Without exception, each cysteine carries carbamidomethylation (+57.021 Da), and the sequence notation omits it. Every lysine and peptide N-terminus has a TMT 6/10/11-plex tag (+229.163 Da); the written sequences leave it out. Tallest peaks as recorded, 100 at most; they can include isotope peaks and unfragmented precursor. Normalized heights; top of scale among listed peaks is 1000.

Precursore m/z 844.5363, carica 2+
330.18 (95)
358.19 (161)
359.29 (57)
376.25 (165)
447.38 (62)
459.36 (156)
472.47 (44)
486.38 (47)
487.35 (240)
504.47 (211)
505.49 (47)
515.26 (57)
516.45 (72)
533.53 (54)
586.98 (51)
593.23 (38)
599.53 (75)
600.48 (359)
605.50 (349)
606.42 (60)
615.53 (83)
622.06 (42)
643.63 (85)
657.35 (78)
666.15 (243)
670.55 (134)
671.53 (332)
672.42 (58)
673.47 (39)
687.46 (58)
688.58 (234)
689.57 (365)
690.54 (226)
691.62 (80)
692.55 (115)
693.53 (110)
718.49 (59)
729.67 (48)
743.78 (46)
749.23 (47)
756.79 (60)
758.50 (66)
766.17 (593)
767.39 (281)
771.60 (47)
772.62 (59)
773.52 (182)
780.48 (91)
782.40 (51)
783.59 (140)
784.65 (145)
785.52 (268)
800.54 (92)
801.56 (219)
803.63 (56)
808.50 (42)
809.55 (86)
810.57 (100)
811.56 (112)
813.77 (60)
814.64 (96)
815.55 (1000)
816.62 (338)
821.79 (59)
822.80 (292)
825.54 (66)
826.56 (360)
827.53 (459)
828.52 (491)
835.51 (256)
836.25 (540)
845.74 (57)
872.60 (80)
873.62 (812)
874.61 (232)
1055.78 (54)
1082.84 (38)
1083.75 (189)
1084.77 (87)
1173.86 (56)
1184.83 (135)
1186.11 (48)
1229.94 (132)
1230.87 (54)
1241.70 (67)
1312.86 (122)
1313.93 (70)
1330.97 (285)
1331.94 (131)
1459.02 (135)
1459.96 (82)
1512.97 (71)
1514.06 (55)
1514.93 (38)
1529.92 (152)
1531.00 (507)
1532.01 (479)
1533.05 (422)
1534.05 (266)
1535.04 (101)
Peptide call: QTGKPITGAK
Confidence in the match: 0.99
Could also be: -
Modifications: only the fixed ones
Calculated monoisotopic mass: 1687.0601 Da
Error: -1.2 ppm
Share of listed intensity explained: 36%
Backbone bonds with an ion: 9 of 9
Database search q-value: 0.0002
From protein: Antitoxin SocA-like Panacea domain-containing protein (Synpcc7942_0762, Q31Q75)
Neutral mass: 1687.058 Da
Ions assigned: 376.25 y1+, 447.38 y2+, 504.47 y3+, 605.50 y4+, 718.49 y5+, 815.55 y6+, 586.98 y7++, 1229.94 y8+, 615.53 y8++, 1330.97 y9+, 666.15 y9++, 358.19 b1+, 459.36 b2+, 516.45 b3+, 873.62 b4+, 1083.75 b6+, 1184.83 b7+, 1241.70 b8+, 1312.86 b9+, 486.38 y3-H2O+, 487.35 y3-NH3+, 330.18 a1+, 1055.78 a6+, 835.51 parent-H2O++, 505.49 y3+ 13C, 606.42 y4+ 13C, 816.62 y6+ 13C, 874.61 b4+ 13C, 1084.77 b6+ 13C, 1230.87 y8+ 13C, 1331.94 y9+ 13C

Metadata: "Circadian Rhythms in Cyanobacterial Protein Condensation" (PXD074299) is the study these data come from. In terms of species, the sample is from Synechococcus elongatus PCC 7942 = FACHB-805. Recorded for this sample: strain: PCC 7942; time: dusk; extract: insoluble pellet fraction. Peptides were generated by digestion with trypsin. Peptides were fragmented with CID and the spectra were recorded on Orbitrap Fusion Lumos. Fragment m/z values are accurate only to about 0.5.